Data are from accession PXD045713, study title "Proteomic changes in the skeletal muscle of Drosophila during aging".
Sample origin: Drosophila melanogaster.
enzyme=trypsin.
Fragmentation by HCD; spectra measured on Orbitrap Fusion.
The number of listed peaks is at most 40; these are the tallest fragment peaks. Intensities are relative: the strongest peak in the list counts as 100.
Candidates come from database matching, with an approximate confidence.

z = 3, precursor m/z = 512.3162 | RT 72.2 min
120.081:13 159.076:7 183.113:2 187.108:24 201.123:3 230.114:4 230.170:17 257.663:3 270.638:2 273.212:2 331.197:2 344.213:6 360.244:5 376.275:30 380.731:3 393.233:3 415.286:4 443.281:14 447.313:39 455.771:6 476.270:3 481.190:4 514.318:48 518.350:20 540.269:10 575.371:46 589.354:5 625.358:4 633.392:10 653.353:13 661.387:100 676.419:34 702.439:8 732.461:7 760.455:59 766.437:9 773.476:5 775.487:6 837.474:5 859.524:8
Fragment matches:
y1 +K(tmt) 376.275
y2 +A 447.313
y3 +A 518.350
y4 +G 575.371
y5 +T 676.419
y6 +V 775.487
b1 +(tmt)-N 344.213
b2 +V 443.281
b3 +A 514.318
b4 +F 661.387
b5 +V 760.455
b6 +V 859.524
a2 415.286
a4 633.392
a5 732.461
internal-TG 159.076
internal-VT-H2O 183.113
internal-VT 201.123
internal-TGA 230.114
F immonium 120.081
intact tag 230.170
ID: (tmt)-NVAFVVTGAAK(tmt) (prob. 99%)
Theoretical neutral mass: 1533.9285 Da
Explained intensity: 81%
Cleavages seen: 10 of 10
Protein: Probable 6-phosphogluconolactonase (Pgls, Q9VZ64)
Position in protein: 190-200
Organism: Drosophila melanogaster